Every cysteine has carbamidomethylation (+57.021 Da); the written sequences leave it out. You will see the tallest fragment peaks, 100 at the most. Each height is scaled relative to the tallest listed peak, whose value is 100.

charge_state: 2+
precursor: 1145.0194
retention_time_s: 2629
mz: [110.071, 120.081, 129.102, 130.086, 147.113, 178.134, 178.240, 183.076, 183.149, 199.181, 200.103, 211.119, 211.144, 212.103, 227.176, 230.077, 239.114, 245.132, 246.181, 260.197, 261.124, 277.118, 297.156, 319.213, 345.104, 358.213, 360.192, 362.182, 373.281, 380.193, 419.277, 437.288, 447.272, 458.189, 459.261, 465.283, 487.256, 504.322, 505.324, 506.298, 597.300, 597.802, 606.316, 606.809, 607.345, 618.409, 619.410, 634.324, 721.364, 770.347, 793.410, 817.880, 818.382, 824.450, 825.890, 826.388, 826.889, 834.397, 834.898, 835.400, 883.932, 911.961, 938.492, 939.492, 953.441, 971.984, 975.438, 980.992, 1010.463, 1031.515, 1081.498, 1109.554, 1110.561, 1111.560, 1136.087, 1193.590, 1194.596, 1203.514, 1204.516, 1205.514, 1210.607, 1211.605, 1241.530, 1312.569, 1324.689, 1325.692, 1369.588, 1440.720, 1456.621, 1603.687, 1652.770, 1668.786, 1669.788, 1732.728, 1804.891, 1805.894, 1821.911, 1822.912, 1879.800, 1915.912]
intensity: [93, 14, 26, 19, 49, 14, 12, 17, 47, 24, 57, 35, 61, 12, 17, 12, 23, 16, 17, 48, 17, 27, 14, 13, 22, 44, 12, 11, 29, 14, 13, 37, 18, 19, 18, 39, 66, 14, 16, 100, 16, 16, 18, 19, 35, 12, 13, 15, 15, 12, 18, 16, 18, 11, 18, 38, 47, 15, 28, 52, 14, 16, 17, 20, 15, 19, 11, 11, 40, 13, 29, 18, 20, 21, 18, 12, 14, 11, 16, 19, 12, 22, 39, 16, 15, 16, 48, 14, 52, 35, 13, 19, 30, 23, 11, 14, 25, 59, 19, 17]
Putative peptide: AQPLFEFSGACAGCGETPYVK
Confidence: 99%
Could also be: none
Molecular formula: C101H149N25O32S2; Precursor mass error: +0.0 ppm; Cleavages seen: 17 of 20; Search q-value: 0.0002; Neutral mass: 2288.024 Da; Residues the ladder does not order: A1-Q2, G15-E16, P18-Y19
Fragment assignments:
- 147.113: y1
- 246.181: y2
- 506.298: y4
- 607.345: y5
- 793.410: y7
- 953.441: y8
- 1010.463: y9
- 1081.498: y10
- 1241.530: y11
- 1312.569: y12
- 1369.588: y13
- 1456.621: y14
- 1603.687: y15
- 1732.728: y16
- 1879.800: y17
- 200.103: b2
- 297.156: b3
- 129.102: y1-H2O
- 130.086: y1-NH3
- 183.076: b2-NH3
- 358.213: int. PLF
- 360.192: int. PYV
- 487.256: int. PLFE
- 634.324: int. PLFEF
- 120.081: immonium F

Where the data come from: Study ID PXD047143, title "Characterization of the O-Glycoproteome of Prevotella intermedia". Sample from Prevotella intermedia ATCC 25611 = DSM 20706. Sample conditions: strain: ATCC 25611. Digestion enzyme: trypsin. For these measurements the instrument was Orbitrap Fusion Lumos and fragmentation was done by HCD.